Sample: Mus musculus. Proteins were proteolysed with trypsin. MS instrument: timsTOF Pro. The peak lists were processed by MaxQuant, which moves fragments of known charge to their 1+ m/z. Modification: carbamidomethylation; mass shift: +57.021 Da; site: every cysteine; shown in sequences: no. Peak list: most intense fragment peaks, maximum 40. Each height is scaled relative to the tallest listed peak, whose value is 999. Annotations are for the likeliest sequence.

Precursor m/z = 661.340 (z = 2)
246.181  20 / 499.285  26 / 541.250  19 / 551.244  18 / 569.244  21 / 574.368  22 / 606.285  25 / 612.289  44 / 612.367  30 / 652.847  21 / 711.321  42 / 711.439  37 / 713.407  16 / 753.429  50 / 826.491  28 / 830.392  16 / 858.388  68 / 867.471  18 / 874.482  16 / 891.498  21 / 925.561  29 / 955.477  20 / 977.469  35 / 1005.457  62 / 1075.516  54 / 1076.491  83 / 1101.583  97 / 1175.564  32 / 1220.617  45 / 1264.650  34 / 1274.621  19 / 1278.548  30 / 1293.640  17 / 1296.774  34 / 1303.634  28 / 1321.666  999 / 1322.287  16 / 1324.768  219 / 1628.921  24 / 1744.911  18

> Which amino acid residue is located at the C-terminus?
Lysine [K].

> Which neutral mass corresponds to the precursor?
The value is 1320.665 Da, the product of (m/z − 1.00728) and 2.

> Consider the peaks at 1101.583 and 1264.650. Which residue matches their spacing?
gap=163.067; residue=tyrosine (Y); residue mass=163.063

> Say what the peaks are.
{"246.18": "y2", "541.25": "a6", "569.24": "b6", "711.32": "b8", "753.43": "y7", "830.39": "a9", "858.39": "b9", "977.47": "a10", "1005.46": "b10", "1076.49": "b11", "1101.58": "y11", "1175.56": "b12", "1264.65": "y12", "1321.67": "prec"}

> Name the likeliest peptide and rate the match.
GYGGPHAAFFAVK (confidence 0.99)

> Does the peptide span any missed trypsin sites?
The peptide contains none.